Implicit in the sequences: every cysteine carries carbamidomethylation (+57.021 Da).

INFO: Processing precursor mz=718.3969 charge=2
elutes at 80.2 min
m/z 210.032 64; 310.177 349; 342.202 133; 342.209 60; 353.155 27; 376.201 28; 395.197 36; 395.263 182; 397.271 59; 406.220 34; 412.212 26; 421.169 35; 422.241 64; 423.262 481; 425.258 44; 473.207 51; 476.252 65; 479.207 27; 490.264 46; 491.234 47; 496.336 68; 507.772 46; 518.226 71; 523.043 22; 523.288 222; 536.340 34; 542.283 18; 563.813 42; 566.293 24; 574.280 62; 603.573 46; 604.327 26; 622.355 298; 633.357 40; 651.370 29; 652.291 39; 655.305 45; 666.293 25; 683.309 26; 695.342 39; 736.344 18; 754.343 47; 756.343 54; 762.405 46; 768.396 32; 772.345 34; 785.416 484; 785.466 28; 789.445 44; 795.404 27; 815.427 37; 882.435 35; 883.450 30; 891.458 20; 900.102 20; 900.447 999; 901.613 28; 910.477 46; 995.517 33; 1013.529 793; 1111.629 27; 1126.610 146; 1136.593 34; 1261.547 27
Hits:
* (-17.03)-QVVLLDYVTGFAK (confidence 99%)
Molecular formula: C69H106N14O19
Mass error: +2.4 ppm
Cleavages seen: 7 of 12
Measured neutral mass: 1434.779 Da
Residues the ladder does not order: Q1-V3, G10-K13
Peak assignments: 310.177 [b3], 342.202 [LLD internal], 395.263 [a4], 422.241 [y4], 423.262 [b4], 523.288 [y5], 536.340 [b5], 563.813 [y10^2], 622.355 [y6], 633.357 [b6-H2O], 651.370 [b6], 768.396 [y7-NH3], 785.416 [y7], 882.435 [y8-H2O], 900.447 [y8], 995.517 [y9-H2O], 1013.529 [y9], 1126.610 [y10]

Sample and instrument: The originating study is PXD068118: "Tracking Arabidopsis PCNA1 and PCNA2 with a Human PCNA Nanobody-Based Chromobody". The sample comes from Arabidopsis thaliana. The sample: material: flower buds; genotype: pPCNA1-PCNA1-TagRFP expressing; treatment: pull-down with RFP-Trap; extract: formaldehyde cross-linked RFP-Trap immunoprecipitate. The enzyme used for digestion was trypsin. The measurements were made on timsTOF Pro 2.